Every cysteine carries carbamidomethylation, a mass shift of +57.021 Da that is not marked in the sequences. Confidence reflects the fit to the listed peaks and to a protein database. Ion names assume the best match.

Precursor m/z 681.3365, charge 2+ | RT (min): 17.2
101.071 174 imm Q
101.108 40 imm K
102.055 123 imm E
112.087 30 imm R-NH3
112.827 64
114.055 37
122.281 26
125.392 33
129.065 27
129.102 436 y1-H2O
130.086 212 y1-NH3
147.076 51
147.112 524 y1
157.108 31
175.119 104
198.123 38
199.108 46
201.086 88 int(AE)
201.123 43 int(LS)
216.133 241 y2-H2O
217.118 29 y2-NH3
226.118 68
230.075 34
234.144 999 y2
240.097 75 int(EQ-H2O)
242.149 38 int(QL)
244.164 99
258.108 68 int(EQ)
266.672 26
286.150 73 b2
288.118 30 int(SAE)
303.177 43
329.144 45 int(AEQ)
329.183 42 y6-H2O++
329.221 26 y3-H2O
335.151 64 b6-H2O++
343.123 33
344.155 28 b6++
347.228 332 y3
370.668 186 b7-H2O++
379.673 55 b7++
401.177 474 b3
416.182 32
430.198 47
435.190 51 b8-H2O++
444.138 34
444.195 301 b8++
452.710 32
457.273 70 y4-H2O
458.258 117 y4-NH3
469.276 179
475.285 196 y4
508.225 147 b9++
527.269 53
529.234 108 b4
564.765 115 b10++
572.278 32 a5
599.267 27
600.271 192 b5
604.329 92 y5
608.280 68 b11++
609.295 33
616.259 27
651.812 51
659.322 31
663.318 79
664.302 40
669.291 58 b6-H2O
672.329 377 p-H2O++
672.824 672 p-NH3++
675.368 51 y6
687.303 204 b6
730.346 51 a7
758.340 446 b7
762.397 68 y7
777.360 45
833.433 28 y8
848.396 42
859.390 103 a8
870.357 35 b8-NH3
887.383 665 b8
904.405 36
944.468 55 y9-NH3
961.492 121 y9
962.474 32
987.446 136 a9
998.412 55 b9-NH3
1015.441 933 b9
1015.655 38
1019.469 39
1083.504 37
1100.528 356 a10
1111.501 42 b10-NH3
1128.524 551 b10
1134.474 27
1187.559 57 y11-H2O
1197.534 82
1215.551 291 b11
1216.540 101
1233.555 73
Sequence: REDQASAEQLSK [99%]
PTMs: none; Molecular formula: C54H92N18O23; Precursor mass error: +0.1 ppm; Share of listed intensity explained: 85%; Species: Marchantia polymorpha; Measured neutral mass: 1360.658 Da; Residues the ladder does not order: R1-E2

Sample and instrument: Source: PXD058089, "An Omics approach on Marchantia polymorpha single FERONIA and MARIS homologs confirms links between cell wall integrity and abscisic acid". Sample from Marchantia polymorpha. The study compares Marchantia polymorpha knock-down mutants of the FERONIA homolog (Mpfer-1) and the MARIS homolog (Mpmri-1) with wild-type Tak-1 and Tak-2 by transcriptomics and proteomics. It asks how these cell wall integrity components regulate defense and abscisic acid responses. Conditions of this sample: run type: fraction series; material: thallus with rhizoids; pooled conditions: Tak-1, Tak-2, Mpfer-1, Mpmri-1; extract: strong cation exchange fractionation; fraction: SCX fraction 5. The enzyme used for digestion was trypsin. The measurements used Q Exactive Plus as the mass spectrometer and HCD for fragmentation.